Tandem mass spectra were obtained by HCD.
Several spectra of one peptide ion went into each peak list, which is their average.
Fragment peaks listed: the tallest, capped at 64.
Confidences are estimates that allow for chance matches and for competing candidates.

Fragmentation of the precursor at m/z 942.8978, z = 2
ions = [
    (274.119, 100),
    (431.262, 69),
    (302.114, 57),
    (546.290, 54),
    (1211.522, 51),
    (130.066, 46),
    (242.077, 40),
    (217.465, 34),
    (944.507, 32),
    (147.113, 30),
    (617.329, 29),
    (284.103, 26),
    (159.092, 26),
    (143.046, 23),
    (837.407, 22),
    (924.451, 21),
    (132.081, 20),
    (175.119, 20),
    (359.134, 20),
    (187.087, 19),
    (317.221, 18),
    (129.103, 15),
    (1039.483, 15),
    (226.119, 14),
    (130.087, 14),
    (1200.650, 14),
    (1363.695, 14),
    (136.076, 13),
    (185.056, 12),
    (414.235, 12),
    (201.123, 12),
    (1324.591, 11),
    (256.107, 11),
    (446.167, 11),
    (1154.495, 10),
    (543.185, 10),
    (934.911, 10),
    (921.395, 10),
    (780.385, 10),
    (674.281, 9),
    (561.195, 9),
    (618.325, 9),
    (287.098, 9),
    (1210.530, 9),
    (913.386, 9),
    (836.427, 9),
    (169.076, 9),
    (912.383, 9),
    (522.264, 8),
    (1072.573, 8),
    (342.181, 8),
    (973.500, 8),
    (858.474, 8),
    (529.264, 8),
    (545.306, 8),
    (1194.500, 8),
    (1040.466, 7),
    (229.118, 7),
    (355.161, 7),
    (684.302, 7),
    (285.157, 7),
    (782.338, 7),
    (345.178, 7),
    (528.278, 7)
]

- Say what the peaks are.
  147.113 = y1 +K, 317.221 = y3 +GI, 431.262 = y4 +N, 546.290 = y5 +N(deam), 617.329 = y6 +A, 780.385 = y7 +Y, 837.407 = y8 +G, 924.451 = y9 +S, 1039.483 = y10 +D, 1154.495 = y11 +D, 1211.522 = y12 +G, 1324.591 = y13 +L, 302.114 = b2 +DW, 359.134 = b3 +G, 446.167 = b4 +S, 561.195 = b5 +D, 674.281 = b6 +L, 129.103 = y1-H2O, 130.087 = y1-NH3, 414.235 = y4-NH3, 529.264 = y5-NH3, 1194.500 = y12-NH3, 284.103 = b2-H2O, 543.185 = b5-H2O, 274.119 = a2, 201.123 = internal DL-CO, 229.118 = internal DL, 285.157 = internal NGI, 287.098 = internal N(deam)NG, 136.076 = imm(Y), 159.092 = imm(W), 618.325 = y6 13C

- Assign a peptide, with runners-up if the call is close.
  DWGSDLGDDSGYAN(deam)NGIK
How sure: fairly confident, 85%
Also possible: DWGSDLGDDSGYANN(deam)GIK, doubtful, 15%

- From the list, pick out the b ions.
  b2, b3, b4, b5 and b6.

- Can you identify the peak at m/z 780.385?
  That peak, m/z 780.385, is y7: the last 7 residues (YANNGIK), charge 1+.

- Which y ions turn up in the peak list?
  y1, y3, y4, y5, y6, y7, y8, y9, y10, y11, y12 and y13.